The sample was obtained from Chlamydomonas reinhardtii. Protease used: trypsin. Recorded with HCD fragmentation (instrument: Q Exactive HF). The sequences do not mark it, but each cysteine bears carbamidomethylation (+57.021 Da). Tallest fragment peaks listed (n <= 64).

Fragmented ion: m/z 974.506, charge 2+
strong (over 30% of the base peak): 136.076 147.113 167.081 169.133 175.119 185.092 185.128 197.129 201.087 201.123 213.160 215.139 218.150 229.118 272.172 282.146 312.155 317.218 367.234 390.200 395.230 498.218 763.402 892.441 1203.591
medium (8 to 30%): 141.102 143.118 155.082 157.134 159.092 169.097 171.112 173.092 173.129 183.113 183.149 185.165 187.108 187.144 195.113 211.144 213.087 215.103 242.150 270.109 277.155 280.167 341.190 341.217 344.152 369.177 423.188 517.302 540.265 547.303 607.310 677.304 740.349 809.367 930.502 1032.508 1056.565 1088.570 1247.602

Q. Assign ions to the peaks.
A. 147.113 [y1+] | 218.150 [y2+] | 317.218 [y3+] | 517.302 [y5+] | 1056.565 [y10+] | 195.113 [b2+] | 282.146 [b3+] | 395.230 [b4+] | 607.310 [b6+] | 763.402 [b8+] | 892.441 [b9+] | 1088.570 [b11+] | 1203.591 [b12+] | 201.123 [y2-NH3+] | 367.234 [a4+] | 270.109 [PDG internal] | 312.155 [PVD internal] | 369.177 [PDGV internal] | 498.218 [PDGVE internal] | 540.265 [PVDVE internal]

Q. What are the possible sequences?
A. {"PPSLPDGVEPVDVEAEVAK": 0.99}

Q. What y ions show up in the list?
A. y1, y2, y3, y5 and y10.

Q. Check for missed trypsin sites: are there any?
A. None present.